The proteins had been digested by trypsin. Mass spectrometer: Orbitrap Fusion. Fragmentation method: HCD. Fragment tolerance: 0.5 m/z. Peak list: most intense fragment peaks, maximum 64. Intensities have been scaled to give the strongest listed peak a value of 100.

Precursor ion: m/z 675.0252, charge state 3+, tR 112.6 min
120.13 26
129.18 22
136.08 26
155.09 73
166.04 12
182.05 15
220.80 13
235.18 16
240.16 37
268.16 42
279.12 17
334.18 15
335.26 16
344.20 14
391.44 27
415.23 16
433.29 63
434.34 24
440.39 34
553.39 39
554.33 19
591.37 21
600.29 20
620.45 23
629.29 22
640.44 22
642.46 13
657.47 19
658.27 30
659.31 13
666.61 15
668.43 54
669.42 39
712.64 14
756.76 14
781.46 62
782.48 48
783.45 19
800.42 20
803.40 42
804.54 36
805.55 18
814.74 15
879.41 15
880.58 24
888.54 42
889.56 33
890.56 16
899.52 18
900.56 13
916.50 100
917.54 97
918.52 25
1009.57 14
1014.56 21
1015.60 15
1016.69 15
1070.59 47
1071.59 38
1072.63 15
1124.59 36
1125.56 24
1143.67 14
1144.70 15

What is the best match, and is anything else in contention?
PGIFNASLVDEVLDIHQR
Reliability: firm, 99%
Other candidates: none

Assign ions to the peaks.
120.13: imm F
155.09: b2
220.80: y3^2
240.16: a3
268.16: b3
391.44: y6^2
415.23: b4
440.39: y3
553.39: y4
554.33: y4 M+1
600.29: b6
668.43: y5
712.64: y12^2
781.46: y6
800.42: b8
880.58: y7
899.52: b9
1009.57: y8
1014.56: b10
1015.60: b10 M+1
1124.59: y9
1125.56: y9 M+1
1143.67: b11

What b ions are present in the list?
b2, b3, b4, b6, b8, b9, b10 and b11.

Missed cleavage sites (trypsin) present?
No.

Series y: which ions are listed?
y3, y4, y5, y6, y7, y8, y9 and y12.